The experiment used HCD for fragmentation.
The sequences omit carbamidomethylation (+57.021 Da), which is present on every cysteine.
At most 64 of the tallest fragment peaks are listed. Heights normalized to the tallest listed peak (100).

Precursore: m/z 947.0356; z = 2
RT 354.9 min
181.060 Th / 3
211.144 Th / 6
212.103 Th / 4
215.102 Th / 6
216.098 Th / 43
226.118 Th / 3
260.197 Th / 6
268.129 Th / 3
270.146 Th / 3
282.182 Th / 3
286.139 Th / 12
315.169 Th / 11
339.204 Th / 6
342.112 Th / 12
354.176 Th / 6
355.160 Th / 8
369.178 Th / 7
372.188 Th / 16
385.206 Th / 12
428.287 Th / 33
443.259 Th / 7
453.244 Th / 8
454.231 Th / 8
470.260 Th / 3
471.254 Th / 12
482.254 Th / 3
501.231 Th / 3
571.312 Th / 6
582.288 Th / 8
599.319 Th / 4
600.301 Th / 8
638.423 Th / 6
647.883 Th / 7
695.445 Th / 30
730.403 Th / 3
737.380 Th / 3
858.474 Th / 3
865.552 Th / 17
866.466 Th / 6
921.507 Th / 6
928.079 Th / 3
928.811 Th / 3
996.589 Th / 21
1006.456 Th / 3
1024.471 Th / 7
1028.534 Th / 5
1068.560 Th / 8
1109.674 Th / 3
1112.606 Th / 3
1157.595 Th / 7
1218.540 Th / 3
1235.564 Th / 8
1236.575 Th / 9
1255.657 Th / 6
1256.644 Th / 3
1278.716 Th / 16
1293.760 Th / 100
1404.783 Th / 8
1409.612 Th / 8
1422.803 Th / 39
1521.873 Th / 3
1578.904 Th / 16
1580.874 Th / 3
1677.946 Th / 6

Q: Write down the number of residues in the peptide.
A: Number of residues: 19.

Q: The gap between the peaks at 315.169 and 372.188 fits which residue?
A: The residue matching the gap of 57.019 is glycine (G), residue mass 57.021.

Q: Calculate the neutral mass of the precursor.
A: Neutral mass = 2 × (m/z − 1.00728) = 1892.057 Da.

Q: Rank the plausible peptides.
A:
  SQVGVEPSIMGIGPIPAIK (confident)

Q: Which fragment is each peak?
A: 211.144 is int PI | 216.098 is b2 | 260.197 is y2 | 268.129 is int GVE-H2O | 282.182 is int IPA | 286.139 is int GVE | 315.169 is b3 | 354.176 is b4-H2O | 355.160 is b4-NH3 | 372.188 is b4 | 385.206 is int VGVE | 428.287 is y4 | 443.259 is a5 | 453.244 is b5-H2O | 454.231 is b5-NH3 | 471.254 is b5 | 582.288 is b6-H2O | 599.319 is int PSIMGI | 600.301 is b6 | 638.423 is y6 | 695.445 is y7 | 865.552 is y9 | 996.589 is y10 | 1109.674 is y11 | 1293.760 is y13 | 1404.783 is y14-H2O | 1422.803 is y14 | 1521.873 is y15 | 1578.904 is y16 | 1677.946 is y17

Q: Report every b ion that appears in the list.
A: b2, b3, b4, b5 and b6.

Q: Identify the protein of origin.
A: Acetyl-CoA acetyltransferase, cytosolic (ACAT2, Q9BWD1), residues 284 to 302.

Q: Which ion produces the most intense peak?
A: The m/z 1293.760 peak is y13, meaning the last 13 residues (PSIMGIGPIPAIK), charge 1+.